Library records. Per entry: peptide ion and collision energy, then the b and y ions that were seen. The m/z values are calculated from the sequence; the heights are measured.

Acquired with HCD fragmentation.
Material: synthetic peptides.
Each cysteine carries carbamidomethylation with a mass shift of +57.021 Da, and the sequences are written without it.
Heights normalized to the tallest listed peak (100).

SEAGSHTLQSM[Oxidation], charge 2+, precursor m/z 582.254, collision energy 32
166.053 72 y(1)
217.082 71 b(2)
253.085 100 y(2)
288.119 6 b(3)
381.144 5 y(3)
456.215 2 b(9)++
494.228 2 y(4)
569.231 13 b(6)
595.276 2 y(5)
670.279 26 b(7)
732.334 3 y(6)
783.363 26 b(8)
819.367 3 y(7)
876.388 16 y(8)
911.422 42 b(9)
947.425 27 y(9)
998.454 12 b(10)

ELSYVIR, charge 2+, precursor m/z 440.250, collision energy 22
175.119 11 y(1)
243.134 16 b(2)
275.671 8 y(4)++
288.203 59 y(2)
319.187 25 y(5)++
330.166 2 b(3)
375.729 2 y(6)++
387.271 85 y(3)
550.335 38 y(4)
637.367 100 y(5)
750.451 2 y(6)

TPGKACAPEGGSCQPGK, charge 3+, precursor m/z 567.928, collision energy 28
147.113 3 y(1)
199.108 16 b(2)
204.134 4 y(2)
295.142 2 y(5)++
301.187 48 y(3)
308.150 3 b(6)++
338.658 4 y(6)++
343.668 21 b(7)++
367.169 3 y(7)++
384.224 3 b(4)
392.195 25 b(8)++
395.679 6 y(8)++
429.246 4 y(4)
455.261 3 b(5)
456.716 25 b(9)++
485.227 7 b(10)++
508.727 100 y(10)++
513.737 2 b(11)++
544.245 7 y(11)++
557.253 3 b(12)++
589.276 9 y(5)
615.292 7 b(6)
637.269 2 b(13)++
676.308 11 y(6)
686.329 60 b(7)
701.298 4 b(14)++
723.827 1 y(14)++
733.330 21 y(7)
752.338 28 y(15)++
790.351 87 y(8)
800.864 23 y(16)++
912.424 8 b(9)
919.394 27 y(9)
969.446 2 b(10)
1016.447 26 y(10)

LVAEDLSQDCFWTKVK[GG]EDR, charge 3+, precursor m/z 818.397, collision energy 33
175.119 28 y(1)
213.160 80 b(2)
284.197 17 b(3)
290.146 10 y(2)
419.188 23 y(3)
588.312 12 y(8)++
661.326 42 y(4)
741.862 36 y(10)++
760.395 31 y(5)
799.375 23 y(11)++
863.404 21 y(12)++
888.490 34 y(6)
906.920 95 y(13)++
963.462 44 y(14)++
989.537 51 y(7)
1020.976 42 y(15)++
1085.497 33 y(16)++
1121.016 100 y(17)++
1170.550 11 y(18)++
1175.617 42 y(8)
1322.685 19 y(9)
1482.716 19 y(10)
1597.743 16 y(11)

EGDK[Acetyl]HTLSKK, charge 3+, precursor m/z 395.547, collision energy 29
147.113 72 y(1)
187.071 7 b(2)
275.208 11 y(2)
357.219 26 y(6)++
362.240 43 y(3)
442.272 100 y(7)++
475.324 18 y(4)
499.785 32 y(8)++
519.764 9 b(9)++
528.296 38 y(9)++
576.372 23 y(5)
713.430 19 y(6)

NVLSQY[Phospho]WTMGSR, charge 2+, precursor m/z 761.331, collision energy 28
175.119 14 y(1)
214.119 73 b(2)
319.172 20 y(3)
327.203 24 b(3)
414.235 5 b(4)
450.213 6 y(4)
551.261 17 y(5)
554.718 4 y(8)++
598.234 14 y(9)++
654.776 11 y(10)++
737.340 27 y(6)
980.370 31 y(7)
1108.428 16 y(8)
1195.460 100 y(9)
1308.544 51 y(10)

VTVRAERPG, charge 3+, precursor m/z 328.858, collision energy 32
173.092 19 y(2)
201.123 4 b(2)
329.193 10 y(3)
343.191 4 y(6)++
392.725 25 y(7)++
443.249 100 y(8)++
458.236 3 y(4)
529.273 16 y(5)

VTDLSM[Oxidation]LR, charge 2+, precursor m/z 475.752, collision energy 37
175.119 93 y(1)
201.123 87 b(2)
288.203 27 y(2)
316.150 30 b(3)
435.238 13 y(3)
522.270 93 y(4)
635.354 77 y(5)
750.381 100 y(6)
851.429 50 y(7)

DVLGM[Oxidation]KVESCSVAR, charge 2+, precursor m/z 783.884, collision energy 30
175.119 49 y(1)
215.103 51 b(2)
246.156 7 y(2)
328.187 9 b(3)
385.208 25 b(4)
518.266 10 y(9)++
532.244 8 b(5)
591.784 17 y(10)++
592.287 29 y(5)
620.295 65 y(11)++
676.837 81 y(12)++
679.319 46 y(6)
726.371 43 y(13)++
759.407 10 b(7)
808.362 85 y(7)
888.450 7 b(8)
907.430 100 y(8)
1035.525 57 y(9)
1182.561 17 y(10)
1239.582 25 y(11)